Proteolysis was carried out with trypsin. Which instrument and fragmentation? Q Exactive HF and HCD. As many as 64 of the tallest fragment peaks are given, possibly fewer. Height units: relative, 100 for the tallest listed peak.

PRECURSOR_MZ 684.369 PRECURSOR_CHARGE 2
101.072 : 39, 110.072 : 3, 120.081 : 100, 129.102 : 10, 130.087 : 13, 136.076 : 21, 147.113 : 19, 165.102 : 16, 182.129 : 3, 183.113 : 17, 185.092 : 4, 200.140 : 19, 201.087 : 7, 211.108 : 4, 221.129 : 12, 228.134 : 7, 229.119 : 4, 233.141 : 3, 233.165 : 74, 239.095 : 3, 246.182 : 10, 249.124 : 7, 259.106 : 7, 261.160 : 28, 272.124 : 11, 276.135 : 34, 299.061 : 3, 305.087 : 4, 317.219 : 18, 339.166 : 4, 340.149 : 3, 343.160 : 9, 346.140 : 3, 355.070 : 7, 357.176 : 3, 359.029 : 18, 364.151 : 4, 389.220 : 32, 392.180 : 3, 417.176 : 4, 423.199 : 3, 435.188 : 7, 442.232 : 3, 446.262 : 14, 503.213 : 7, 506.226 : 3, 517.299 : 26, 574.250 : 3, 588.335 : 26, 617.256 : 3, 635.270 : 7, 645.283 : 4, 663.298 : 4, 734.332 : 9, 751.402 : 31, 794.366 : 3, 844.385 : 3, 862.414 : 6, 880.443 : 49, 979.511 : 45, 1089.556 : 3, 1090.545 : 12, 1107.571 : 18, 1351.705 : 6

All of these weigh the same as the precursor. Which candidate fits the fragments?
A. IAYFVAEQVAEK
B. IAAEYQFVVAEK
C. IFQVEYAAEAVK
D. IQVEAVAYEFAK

(C)
Matched b and y ions by option: 2 for A, 2 for B, 12 for C and 1 for D.

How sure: 99%
Fragment assignments: [(147.113, "y1"), (246.182, "y2"), (317.219, "y3"), (446.262, "y4"), (517.299, "y5"), (588.335, "y6"), (751.402, "y7"), (880.443, "y8"), (979.511, "y9"), (1107.571, "y10"), (261.160, "b2"), (389.220, "b3"), (129.102, "y1-H2O"), (130.087, "y1-NH3"), (1089.556, "y10-H2O"), (1090.545, "y10-NH3"), (233.165, "a2"), (200.140, "int QV-CO"), (201.087, "int AE"), (211.108, "int VE-H2O"), (228.134, "int QV"), (229.119, "int VE"), (272.124, "int AAE"), (276.135, "int FQ"), (339.166, "int QVE-H2O"), (343.160, "int AAEA"), (346.140, "int EYA-H2O"), (357.176, "int QVE"), (364.151, "int EYA"), (392.180, "int VEY"), (435.188, "int EYAA"), (101.072, "Q immonium"), (120.081, "F immonium"), (136.076, "Y immonium")]